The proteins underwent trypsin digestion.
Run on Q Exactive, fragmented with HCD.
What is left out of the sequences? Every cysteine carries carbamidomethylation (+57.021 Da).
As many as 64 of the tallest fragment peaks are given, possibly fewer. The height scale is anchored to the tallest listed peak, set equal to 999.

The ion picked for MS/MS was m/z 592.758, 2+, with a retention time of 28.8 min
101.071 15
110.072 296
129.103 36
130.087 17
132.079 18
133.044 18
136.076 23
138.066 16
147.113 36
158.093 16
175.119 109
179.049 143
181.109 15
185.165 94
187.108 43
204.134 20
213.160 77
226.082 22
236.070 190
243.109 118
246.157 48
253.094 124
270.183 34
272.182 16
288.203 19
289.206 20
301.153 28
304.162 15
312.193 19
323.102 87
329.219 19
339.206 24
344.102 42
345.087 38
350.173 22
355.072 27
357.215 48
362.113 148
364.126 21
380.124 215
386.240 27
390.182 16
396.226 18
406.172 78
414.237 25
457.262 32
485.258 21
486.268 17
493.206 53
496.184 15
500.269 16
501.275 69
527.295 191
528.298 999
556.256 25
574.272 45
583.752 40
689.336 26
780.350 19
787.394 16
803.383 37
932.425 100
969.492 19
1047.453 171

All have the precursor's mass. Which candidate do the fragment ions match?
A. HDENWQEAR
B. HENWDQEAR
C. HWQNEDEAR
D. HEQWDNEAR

A
Matched b and y ions by option: 8 for A, 3 for B, 3 for C and 3 for D.

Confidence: firm, 99%
Fragment matches:
* 175.119 = y1
* 246.157 = y2
* 689.336 = y5
* 803.383 = y6
* 932.425 = y7
* 1047.453 = y8
* 253.094 = b2
* 496.184 = b4
* 158.093 = y1-NH3
* 364.126 = b3-H2O
* 583.752 = parent-H2O++
* 101.071 = immonium Q
* 110.072 = immonium H